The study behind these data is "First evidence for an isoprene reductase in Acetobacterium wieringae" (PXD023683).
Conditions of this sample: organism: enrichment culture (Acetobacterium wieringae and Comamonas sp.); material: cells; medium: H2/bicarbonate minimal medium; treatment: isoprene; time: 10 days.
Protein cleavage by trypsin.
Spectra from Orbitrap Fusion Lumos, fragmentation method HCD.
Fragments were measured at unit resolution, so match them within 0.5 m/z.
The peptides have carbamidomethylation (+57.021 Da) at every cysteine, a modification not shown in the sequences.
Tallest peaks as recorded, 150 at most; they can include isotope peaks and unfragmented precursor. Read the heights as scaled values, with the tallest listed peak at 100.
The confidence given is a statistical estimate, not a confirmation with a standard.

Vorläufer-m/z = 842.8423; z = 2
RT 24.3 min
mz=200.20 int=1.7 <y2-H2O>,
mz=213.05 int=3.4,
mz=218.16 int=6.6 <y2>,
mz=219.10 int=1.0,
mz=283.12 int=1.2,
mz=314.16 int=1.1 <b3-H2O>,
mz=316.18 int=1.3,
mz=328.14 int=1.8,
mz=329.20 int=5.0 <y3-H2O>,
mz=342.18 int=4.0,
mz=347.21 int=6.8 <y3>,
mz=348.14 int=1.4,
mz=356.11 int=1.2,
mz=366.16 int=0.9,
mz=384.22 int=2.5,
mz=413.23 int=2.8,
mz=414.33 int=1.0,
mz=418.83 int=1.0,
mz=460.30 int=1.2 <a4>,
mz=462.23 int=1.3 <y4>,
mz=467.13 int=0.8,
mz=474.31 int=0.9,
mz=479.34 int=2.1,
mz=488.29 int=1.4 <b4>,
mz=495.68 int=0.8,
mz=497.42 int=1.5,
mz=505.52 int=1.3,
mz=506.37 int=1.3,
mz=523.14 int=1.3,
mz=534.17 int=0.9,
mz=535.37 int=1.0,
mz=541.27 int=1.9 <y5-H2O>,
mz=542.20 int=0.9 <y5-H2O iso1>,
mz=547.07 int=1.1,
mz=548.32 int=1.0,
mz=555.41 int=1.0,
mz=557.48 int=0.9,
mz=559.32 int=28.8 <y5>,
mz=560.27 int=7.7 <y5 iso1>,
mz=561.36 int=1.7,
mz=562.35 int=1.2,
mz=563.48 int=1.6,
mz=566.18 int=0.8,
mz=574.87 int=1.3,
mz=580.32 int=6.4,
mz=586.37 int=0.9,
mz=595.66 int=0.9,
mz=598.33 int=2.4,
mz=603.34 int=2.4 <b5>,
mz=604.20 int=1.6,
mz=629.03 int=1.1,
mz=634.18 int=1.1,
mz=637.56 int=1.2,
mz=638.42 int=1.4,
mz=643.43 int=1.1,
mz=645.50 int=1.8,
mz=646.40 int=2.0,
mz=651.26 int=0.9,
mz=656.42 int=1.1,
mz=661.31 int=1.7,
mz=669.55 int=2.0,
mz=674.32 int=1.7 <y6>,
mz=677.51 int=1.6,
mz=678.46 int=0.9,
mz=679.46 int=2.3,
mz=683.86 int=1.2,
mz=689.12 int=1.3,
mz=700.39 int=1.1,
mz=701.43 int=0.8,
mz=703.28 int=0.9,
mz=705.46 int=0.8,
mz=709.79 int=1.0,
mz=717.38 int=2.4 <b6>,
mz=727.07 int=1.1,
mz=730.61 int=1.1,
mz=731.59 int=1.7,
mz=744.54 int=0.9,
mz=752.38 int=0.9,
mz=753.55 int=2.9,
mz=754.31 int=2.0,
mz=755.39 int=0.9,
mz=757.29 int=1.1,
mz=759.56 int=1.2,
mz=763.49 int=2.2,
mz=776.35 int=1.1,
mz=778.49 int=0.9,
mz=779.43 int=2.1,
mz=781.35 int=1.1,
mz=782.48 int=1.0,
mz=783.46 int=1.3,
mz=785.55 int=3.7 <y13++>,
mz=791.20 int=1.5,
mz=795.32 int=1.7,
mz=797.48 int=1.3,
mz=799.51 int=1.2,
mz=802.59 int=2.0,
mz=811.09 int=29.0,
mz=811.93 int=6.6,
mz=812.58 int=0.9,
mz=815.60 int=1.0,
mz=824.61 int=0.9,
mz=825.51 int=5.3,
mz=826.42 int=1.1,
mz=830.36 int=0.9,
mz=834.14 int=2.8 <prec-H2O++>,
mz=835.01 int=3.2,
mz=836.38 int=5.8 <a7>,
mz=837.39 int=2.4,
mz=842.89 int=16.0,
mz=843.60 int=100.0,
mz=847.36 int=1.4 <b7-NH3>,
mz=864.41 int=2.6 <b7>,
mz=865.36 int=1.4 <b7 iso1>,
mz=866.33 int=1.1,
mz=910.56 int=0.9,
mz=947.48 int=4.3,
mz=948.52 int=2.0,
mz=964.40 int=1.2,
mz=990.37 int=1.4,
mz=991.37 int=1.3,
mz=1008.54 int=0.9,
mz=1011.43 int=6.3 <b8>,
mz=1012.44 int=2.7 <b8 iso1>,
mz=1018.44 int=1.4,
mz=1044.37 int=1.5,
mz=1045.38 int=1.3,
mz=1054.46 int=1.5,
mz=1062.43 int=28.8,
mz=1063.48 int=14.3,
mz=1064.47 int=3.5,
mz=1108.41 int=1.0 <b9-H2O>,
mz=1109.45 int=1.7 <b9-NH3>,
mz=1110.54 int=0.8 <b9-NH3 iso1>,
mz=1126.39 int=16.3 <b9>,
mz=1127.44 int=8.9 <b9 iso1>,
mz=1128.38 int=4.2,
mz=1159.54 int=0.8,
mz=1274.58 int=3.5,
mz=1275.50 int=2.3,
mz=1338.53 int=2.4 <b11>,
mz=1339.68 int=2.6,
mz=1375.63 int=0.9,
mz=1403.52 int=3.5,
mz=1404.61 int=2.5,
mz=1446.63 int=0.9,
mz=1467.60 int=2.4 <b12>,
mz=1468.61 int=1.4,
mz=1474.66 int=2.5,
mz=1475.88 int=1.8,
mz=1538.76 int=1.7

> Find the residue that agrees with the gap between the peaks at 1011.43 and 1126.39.
The gap amounts to 114.96; the matching residue is aspartate (D) at residue mass 115.03.

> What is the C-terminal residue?
Lysine, i.e. K.

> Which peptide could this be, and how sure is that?
DTDRDNFM[Oxidation]DPDEAK
Certainty: 99%
Alternatives: none

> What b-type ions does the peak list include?
b4, b5, b6, b7, b8, b9, b11 and b12.

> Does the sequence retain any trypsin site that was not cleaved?
Yes; the enzyme missed 1, after R4.